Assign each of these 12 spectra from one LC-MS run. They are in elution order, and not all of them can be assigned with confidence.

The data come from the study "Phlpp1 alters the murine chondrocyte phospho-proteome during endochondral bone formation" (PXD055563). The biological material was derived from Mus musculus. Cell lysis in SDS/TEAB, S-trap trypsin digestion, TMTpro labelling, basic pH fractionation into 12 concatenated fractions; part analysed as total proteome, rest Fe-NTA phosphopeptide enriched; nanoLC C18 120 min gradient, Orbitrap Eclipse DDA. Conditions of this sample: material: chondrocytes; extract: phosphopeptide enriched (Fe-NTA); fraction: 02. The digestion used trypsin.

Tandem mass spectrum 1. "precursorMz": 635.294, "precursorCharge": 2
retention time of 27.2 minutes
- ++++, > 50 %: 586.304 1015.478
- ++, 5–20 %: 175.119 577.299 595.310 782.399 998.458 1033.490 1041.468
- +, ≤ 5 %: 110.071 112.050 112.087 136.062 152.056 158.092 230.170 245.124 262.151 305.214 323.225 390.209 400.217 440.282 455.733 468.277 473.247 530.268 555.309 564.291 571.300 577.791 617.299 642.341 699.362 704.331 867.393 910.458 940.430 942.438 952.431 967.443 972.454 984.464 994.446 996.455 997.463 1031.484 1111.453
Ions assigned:
175.119 → y1
262.151 → y2
390.209 → y3
468.277 → b1
555.309 → b2
642.341 → b3
699.362 → b4
158.092 → y1-17
245.124 → y2-17
473.247 → y4-98
530.268 → y5-98
617.299 → y6-98
704.331 → y7-98
782.399 → b5-98
910.458 → b6-98
440.282 → a1
586.304 → parent-98^2
112.087 → imm(R-17)
305.214 → whole tag
Candidate: (tmtpro)-YSSGT(ph)QSR (0.99)

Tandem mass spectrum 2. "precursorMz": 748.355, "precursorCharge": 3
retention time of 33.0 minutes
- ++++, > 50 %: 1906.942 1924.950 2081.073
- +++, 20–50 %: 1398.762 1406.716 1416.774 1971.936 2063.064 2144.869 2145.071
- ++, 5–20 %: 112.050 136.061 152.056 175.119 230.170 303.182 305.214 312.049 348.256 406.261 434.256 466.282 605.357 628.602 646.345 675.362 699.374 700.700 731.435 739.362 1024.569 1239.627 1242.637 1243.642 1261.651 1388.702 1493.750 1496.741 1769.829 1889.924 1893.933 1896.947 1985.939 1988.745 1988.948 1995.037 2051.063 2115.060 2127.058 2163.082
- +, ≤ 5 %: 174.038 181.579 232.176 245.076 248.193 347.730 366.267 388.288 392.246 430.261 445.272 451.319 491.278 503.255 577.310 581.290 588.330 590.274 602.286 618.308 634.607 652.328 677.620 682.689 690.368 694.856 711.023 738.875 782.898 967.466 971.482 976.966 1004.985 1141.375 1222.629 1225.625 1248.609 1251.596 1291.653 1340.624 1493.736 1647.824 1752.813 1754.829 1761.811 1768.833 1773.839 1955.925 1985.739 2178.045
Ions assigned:
175.119 → y1
347.730 → y3^2
1024.569 → y6
577.310 → y7^2
434.256 → b1
581.290 → b2
652.328 → b3
739.362 → b4
1222.629 → y8-98
1406.716 → y10-98
1493.750 → y11-98
782.898 → y12-98^2
588.330 → b3-64
675.362 → b4-64
406.261 → a1
305.214 → whole tag
Candidate: (tmtpro)-EM(ox)ASPSS(ph)ESNESK(tmtpro)R (0.60); else (tmtpro)-EM(ox)ASPS(ph)SESNESK(tmtpro)R (0.25)

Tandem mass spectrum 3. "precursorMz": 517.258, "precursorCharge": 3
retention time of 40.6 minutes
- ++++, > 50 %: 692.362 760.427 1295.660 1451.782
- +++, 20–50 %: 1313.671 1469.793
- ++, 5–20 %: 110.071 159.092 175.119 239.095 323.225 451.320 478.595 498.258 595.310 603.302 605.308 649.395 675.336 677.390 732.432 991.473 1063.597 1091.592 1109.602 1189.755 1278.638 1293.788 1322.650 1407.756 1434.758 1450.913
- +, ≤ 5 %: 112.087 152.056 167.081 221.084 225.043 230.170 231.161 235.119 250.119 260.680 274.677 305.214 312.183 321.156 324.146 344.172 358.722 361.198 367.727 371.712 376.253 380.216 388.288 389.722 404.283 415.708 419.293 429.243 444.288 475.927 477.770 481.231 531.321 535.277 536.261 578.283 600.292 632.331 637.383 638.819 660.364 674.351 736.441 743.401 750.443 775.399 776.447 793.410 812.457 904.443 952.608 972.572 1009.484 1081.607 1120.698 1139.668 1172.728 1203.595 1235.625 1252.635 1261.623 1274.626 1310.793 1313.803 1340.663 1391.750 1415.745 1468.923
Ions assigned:
175.119 → y1
361.198 → y2
498.258 → y3
595.310 → y4
692.362 → y5
231.161 → b1^2
274.677 → b2^2
677.390 → b3
344.172 → y2-17
481.231 → y3-17
578.283 → y4-17
675.336 → y5-17
775.399 → y6-98
904.443 → y7-98
991.473 → y8-98
531.321 → b2-17
660.364 → b3-17
760.427 → b4-98
429.243 → b5-98^2
477.770 → b6-98^2
1091.592 → b7-98
649.395 → a3
110.071 → imm(H)
112.087 → imm(R-17)
159.092 → imm(W)
305.214 → whole tag
Candidate: (tmtpro)-RSET(ph)PPHWR (0.99)

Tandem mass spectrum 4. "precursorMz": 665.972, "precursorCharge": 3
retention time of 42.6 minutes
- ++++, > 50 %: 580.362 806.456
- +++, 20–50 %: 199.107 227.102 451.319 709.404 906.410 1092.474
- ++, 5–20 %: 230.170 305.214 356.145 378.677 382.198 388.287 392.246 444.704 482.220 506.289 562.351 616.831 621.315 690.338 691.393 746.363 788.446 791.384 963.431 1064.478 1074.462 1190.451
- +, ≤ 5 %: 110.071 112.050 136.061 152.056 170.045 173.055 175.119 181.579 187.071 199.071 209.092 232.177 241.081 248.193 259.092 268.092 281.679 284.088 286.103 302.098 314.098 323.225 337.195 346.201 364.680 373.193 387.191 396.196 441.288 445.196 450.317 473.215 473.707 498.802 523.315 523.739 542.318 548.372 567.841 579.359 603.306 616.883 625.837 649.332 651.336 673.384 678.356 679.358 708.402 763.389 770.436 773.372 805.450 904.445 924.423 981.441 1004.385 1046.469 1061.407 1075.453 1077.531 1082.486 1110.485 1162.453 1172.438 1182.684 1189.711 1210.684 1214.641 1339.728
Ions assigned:
451.319 → y1
580.362 → y2
709.404 → y3
806.456 → y4
392.246 → b1
506.289 → b2
621.315 → b3
1004.385 → b6
1061.407 → b7
1190.451 → b8
562.351 → y2-18
281.679 → y2-18^2
691.393 → y3-18
346.201 → y3-18^2
788.446 → y4-18
603.306 → b3-18
690.338 → b4-98
791.384 → b5-98
906.410 → b6-98
963.431 → b7-98
1092.474 → b8-98
1172.438 → b8-18
1162.453 → a8
173.055 → internal-DG
187.071 → internal-GE
199.107 → internal-EP-28
209.092 → internal-EP-18
227.102 → internal-EP
241.081 → internal-EE-18
259.092 → internal-EE
284.088 → internal-DGE-18
302.098 → internal-DGE
356.145 → internal-EPE
305.214 → whole tag
Candidate: (tmtpro)-SNDS(ph)TDGEPEEK(tmtpro) (0.85); else (tmtpro)-SNDST(ph)DGEPEEK(tmtpro) (0.10)

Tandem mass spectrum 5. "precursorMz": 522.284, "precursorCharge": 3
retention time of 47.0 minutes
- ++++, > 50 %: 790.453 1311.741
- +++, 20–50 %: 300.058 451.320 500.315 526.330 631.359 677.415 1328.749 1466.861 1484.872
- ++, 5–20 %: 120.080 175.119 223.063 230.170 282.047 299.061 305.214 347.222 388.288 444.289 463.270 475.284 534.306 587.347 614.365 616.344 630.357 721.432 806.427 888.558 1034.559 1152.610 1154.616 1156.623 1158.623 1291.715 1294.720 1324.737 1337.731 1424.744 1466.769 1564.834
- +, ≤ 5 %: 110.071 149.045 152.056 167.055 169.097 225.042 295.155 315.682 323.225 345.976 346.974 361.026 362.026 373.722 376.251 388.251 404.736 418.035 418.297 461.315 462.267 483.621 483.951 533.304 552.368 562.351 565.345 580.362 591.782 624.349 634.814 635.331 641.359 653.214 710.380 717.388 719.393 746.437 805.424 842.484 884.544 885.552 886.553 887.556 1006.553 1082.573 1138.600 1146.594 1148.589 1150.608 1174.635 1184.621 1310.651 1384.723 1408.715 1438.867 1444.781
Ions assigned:
451.320 → y1
580.362 → y2
677.415 → y3
461.315 → b1
721.432 → b3
562.351 → y2-18
746.437 → y4-98
373.722 → y4-98^2
1006.553 → y6-98
790.453 → b4-98
1564.834 → parent
305.214 → whole tag
Candidate: (tmtpro)-RPYS(ph)PEK(tmtpro) (0.99)

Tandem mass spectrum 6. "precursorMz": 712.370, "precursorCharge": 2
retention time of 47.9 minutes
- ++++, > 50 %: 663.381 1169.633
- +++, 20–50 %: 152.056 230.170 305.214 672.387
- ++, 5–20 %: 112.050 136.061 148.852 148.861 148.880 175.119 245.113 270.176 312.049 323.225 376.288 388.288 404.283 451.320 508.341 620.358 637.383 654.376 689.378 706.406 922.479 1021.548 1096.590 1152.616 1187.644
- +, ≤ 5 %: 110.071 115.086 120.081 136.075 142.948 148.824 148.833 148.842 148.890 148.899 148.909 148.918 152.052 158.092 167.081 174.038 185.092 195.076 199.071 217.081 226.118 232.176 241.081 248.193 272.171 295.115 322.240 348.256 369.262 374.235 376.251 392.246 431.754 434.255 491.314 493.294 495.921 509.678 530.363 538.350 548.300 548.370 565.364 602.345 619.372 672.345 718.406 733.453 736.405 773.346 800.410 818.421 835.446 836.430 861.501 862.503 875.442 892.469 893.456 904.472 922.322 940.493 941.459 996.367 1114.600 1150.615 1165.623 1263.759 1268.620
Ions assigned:
451.320 → y1
508.341 → y2
637.383 → y3
404.283 → b1
491.314 → b2
620.358 → b3
619.372 → y3-18
706.406 → y4-98
835.446 → y5-98
922.479 → y6-98
602.345 → b3-18
689.378 → b4-98
818.421 → b5-98
875.442 → b6-98
376.288 → a1
663.381 → parent-98^2
305.214 → whole tag
Candidate: (tmtpro)-VSES(ph)EGK(tmtpro) (0.99)

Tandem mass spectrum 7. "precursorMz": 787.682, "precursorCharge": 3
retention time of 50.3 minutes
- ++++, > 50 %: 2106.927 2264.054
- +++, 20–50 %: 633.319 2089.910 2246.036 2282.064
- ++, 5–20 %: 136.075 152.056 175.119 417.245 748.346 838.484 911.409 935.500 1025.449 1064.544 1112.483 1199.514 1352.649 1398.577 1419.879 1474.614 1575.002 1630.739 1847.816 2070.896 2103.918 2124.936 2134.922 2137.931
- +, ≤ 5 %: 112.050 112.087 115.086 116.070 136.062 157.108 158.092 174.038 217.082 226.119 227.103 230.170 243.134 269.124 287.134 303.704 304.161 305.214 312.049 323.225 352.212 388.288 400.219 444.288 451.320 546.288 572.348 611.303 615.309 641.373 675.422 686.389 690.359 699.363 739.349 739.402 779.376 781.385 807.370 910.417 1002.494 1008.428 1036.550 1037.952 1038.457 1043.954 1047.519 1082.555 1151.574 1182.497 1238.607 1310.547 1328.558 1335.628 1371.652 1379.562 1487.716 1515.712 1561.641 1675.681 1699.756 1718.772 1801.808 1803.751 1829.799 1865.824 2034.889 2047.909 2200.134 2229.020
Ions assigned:
175.119 → y1
304.161 → y2
417.245 → y3
546.288 → y4
633.319 → y5
748.346 → y6
911.409 → y7
1025.449 → y8
1112.483 → y9
1199.514 → y10
1328.558 → y11
352.212 → b3^2
157.108 → y1-18
158.092 → y1-17
287.134 → y2-17
400.219 → y3-17
615.309 → y5-18
1008.428 → y8-17
1182.497 → y10-17
1310.547 → y11-18
572.348 → b2-17
686.389 → b3-17
935.500 → b5-98
1064.544 → b6-98
1151.574 → b7-98
1238.607 → b8-98
1352.649 → b9-98
1515.712 → b10-98
1630.739 → b11-98
675.422 → a3
112.087 → imm(R-17)
136.075 → imm(Y)
305.214 → whole tag
Candidate: (tmtpro)-RQNYS(ph)ESSNYDSELER (0.99)

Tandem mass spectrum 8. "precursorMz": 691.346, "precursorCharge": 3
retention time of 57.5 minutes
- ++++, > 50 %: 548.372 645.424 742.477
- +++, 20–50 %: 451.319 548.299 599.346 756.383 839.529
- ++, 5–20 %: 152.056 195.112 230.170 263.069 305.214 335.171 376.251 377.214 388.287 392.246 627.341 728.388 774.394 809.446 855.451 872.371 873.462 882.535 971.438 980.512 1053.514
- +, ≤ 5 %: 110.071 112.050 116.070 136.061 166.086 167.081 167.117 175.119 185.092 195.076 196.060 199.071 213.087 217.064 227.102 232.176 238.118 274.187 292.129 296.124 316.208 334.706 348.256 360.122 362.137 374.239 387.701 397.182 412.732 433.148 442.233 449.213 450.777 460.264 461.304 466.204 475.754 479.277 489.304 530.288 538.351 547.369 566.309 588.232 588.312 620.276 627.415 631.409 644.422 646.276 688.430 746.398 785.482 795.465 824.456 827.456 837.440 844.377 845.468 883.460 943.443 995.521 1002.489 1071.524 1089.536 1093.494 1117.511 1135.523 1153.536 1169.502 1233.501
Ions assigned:
451.319 → y1
548.372 → y2
645.424 → y3
742.477 → y4
839.529 → y5
392.246 → b1
479.277 → b2
646.276 → b3
872.371 → b5
971.438 → b6
1233.501 → b8
627.415 → y3-18
548.299 → b3-98
774.394 → b5-98
873.462 → b6-98
1135.523 → b8-98
1169.502 → b8-64
844.377 → a5
943.443 → a6
167.117 → internal-PP-28
185.092 → internal-DP-28
195.112 → internal-PP
213.087 → internal-DP
227.102 → internal-PE
263.069 → internal-M(ox)D
360.122 → internal-M(ox)DP
362.137 → internal-VM(ox)D
588.232 → internal-PEVM(ox)D
305.214 → whole tag
Candidate: (tmtpro)-SSS(ph)PEVM(ox)DPPPPK(tmtpro) (0.98)

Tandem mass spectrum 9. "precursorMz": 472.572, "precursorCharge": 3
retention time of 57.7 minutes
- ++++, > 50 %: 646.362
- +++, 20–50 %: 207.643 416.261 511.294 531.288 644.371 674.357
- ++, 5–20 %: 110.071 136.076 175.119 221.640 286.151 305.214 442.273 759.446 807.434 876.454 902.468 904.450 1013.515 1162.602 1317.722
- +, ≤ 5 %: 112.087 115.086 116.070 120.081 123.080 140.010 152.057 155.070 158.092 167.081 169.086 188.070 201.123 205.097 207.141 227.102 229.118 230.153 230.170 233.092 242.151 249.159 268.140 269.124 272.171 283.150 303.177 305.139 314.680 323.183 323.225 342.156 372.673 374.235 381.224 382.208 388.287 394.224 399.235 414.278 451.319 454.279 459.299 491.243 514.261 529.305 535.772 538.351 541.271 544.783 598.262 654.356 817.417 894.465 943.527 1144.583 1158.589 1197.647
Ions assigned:
175.119 → y1
303.177 → y2
416.261 → y3
531.288 → y4
644.371 → y5
807.434 → y6
442.273 → b1
221.640 → b1^2
305.139 → b2^2
158.092 → y1-17
286.151 → y2-17
399.235 → y3-17
514.261 → y4-17
876.454 → y7-98
511.294 → b2-98
674.357 → b3-98
394.224 → b4-98^2
902.468 → b5-98
414.278 → a1
201.123 → internal-ID-28
229.118 → internal-ID
242.151 → internal-LQ
110.071 → imm(H)
112.087 → imm(R-17)
136.076 → imm(Y)
305.214 → whole tag
Candidate: (tmtpro)-HS(ph)YIDLQR (0.99)

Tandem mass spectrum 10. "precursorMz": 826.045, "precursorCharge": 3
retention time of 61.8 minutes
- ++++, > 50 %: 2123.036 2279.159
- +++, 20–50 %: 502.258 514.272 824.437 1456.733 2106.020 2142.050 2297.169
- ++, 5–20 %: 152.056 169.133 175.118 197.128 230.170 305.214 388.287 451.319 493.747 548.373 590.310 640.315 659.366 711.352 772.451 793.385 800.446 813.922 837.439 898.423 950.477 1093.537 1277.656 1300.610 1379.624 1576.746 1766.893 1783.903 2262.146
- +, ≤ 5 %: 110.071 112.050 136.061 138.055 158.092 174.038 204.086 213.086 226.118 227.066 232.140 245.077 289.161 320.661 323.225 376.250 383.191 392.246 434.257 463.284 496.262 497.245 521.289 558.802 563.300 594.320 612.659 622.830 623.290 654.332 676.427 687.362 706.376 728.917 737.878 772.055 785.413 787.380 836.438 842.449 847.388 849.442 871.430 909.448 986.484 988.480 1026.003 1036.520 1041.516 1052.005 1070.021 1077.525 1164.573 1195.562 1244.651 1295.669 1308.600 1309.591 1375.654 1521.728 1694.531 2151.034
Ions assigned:
175.118 → y1
232.140 → y2
289.161 → y3
514.272 → y5
392.246 → b1
463.284 → b2
898.423 → b15^2
158.092 → y1-17
497.245 → y5-17
654.332 → y7-98
711.352 → y8-98
824.437 → y9-98
1036.520 → y11-98
1093.537 → y12-98
1164.573 → y13-98
1277.656 → y14-98
1521.728 → y16-98
502.258 → b7-98^2
558.802 → b8-98^2
594.320 → b9-98^2
1244.651 → b10-98
622.830 → b10-98^2
1456.733 → b12-98
785.413 → b13-98^2
813.922 → b14-98^2
849.442 → b15-98^2
793.385 → parent-98^3
226.118 → internal-AGP
383.191 → internal-GPDI
305.214 → whole tag
Candidate: (tmtpro)-SAAS(ph)REDLAGPDIGAS(ph)PQGGR (0.98)

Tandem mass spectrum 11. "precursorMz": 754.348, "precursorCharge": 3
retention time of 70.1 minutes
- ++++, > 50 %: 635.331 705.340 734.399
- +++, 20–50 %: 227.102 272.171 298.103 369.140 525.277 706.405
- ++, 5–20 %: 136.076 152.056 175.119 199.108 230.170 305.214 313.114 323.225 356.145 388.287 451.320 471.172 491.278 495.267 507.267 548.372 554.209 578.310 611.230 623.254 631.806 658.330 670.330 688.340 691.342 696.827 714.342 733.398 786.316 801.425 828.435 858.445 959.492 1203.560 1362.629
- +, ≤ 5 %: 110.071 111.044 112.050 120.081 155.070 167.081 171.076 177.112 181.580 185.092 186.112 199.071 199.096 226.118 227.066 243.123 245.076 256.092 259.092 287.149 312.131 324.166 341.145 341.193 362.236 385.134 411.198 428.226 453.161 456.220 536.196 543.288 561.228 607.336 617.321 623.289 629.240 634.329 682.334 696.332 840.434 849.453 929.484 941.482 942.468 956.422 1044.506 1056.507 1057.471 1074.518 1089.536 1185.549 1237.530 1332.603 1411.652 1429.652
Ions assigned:
175.119 → y1
272.171 → y2
623.254 → y5
312.131 → y5^2
786.316 → y6
956.422 → y8
1057.471 → y9
362.236 → b1
491.278 → b2
578.310 → b3
635.331 → b4
734.399 → b5
1089.536 → b8
1362.629 → b11
341.193 → y3-98
428.226 → y4-98
525.277 → y5-98
688.340 → y6-98
801.425 → y7-98
858.445 → y8-98
959.492 → y9-98
1074.518 → y10-98
1203.560 → y11-98
1332.603 → y12-98
1429.652 → y13-98
617.321 → b4-18
607.336 → a4
706.405 → a5
167.081 → internal-PS-18
185.092 → internal-PS
199.108 → internal-PE-28
227.066 → internal-ED-18
227.102 → internal-PE
245.076 → internal-ED
259.092 → internal-EE
356.145 → internal-PEE
471.172 → internal-PEED
629.240 → internal-PEEDTG
136.076 → imm(Y)
305.214 → whole tag
Candidate: (tmtpro)-GESGVPEEDTGLYPSS(ph)PR (0.90); else (tmtpro)-GESGVPEEDTGLYPS(ph)SPR (0.05)

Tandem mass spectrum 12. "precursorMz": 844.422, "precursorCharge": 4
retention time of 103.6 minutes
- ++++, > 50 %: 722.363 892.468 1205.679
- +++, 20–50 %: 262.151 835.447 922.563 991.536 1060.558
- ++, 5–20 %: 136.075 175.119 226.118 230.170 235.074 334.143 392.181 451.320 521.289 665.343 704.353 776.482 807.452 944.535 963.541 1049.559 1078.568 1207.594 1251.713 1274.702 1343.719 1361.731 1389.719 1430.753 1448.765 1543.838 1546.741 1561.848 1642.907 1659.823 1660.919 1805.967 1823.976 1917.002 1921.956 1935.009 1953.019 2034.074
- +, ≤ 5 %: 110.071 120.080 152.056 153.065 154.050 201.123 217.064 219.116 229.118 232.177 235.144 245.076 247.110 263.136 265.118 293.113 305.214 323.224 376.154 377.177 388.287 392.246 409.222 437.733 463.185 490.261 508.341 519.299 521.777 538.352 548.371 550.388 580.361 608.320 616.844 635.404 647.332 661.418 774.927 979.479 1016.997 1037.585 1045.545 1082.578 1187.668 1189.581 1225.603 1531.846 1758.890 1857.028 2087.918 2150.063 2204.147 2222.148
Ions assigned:
175.119 → y1
262.151 → y2
377.177 → y3
490.261 → y4
922.563 → y5
1037.585 → y6
519.299 → y6^2
1205.679 → y8
1546.741 → y11
1659.823 → y12
1758.890 → y13
1921.956 → y14
2150.063 → y16
392.246 → b1
521.289 → b2
608.320 → b3
665.343 → b4
722.363 → b5
835.447 → b6
892.468 → b7
991.536 → b8
1078.568 → b9
1225.603 → b10
1187.668 → y8-18
1274.702 → y9-98
1361.731 → y10-98
1448.765 → y11-98
1561.848 → y12-98
1660.919 → y13-98
1823.976 → y14-98
1953.019 → y15-98
1016.997 → y15-18^2
647.332 → b4-18
704.353 → b5-18
1060.558 → b9-18
1207.594 → b10-18
1389.719 → b12-64
807.452 → a6
963.541 → a8
201.123 → internal-LS
217.064 → internal-SM(ox)-18
219.116 → internal-M(ox)V-28
229.118 → internal-VE
235.074 → internal-SM(ox)
247.110 → internal-M(ox)V
265.118 → internal-EY-28
293.113 → internal-EY
334.143 → internal-VSM(ox)
376.154 → internal-M(ox)VE
392.181 → internal-VEY
463.185 → internal-SM(ox)VE
661.418 → internal-DK(tmtpro)L
944.535 → internal-PADK(tmtpro)LD
136.075 → imm(Y)
305.214 → whole tag
Candidate: (tmtpro)-SESGGLGVSM(ox)VEYVLSSS(ph)PADK(tmtpro)LDSR (0.98)